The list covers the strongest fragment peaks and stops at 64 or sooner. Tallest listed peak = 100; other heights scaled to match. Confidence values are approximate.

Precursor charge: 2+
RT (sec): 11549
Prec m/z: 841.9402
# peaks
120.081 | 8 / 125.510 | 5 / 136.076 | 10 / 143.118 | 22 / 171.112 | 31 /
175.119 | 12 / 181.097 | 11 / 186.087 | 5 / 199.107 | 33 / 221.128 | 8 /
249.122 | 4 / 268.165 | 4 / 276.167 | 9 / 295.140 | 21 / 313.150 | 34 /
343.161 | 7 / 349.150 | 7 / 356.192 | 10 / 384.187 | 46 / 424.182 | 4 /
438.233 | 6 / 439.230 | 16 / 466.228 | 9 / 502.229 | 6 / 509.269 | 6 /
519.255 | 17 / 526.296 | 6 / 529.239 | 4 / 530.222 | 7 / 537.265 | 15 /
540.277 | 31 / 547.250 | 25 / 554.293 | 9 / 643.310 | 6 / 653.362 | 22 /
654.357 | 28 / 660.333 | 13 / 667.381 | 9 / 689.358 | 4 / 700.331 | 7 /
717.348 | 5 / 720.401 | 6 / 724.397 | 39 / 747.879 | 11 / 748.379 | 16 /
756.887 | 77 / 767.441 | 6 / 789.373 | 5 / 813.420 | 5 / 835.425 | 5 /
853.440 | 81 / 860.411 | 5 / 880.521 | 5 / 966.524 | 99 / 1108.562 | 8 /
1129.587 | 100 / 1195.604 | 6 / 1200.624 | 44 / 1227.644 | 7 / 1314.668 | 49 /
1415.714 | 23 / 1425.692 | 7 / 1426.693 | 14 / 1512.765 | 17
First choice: GLPTNAYIEALTYTR
Confidence in the match: 99%
PTMs: none | Molecular formula: C76H119N19O24 | Precursor mass error: -1.0 ppm | Share of listed intensity explained: 82% | Stretches of unproven order: G1-L2
What each peak is: 1129.59 (y9+); 966.52 (y8+); 853.44 (y7+); 756.89 (y13++); 1314.67 (y11+); 384.19 (int. PTNA); 1200.62 (y10+); 724.40 (y6+); 313.15 (int. PTN); 199.11 (int. PT); 540.28 (y4+); 171.11 (b2+); 547.25 (int. PTNAY); 1415.71 (y12+); 653.36 (y5+); 143.12 (a2+); 295.14 (int. PTN-H2O); 1512.77 (y13+); 439.23 (y3+); 748.38 (y13-NH3++); 537.27 (b6-NH3+); 660.33 (int. PTNAYI); 175.12 (y1+); 747.88 (y13-H2O++); 181.10 (int. PT-H2O); 136.08 (immonium Y); 466.23 (b5-NH3+); 554.29 (b6+); 276.17 (y2+); 349.15 (int. NAY); 700.33 (b7-NH3+); 526.30 (a6+); 186.09 (int. NA); 835.43 (y7-H2O+); 717.35 (b7+); 268.17 (b3+); 689.36 (a7+)

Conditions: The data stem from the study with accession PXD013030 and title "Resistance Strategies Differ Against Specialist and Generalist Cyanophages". The proteins had been digested by trypsin. Run on Q Exactive, fragmented with HCD.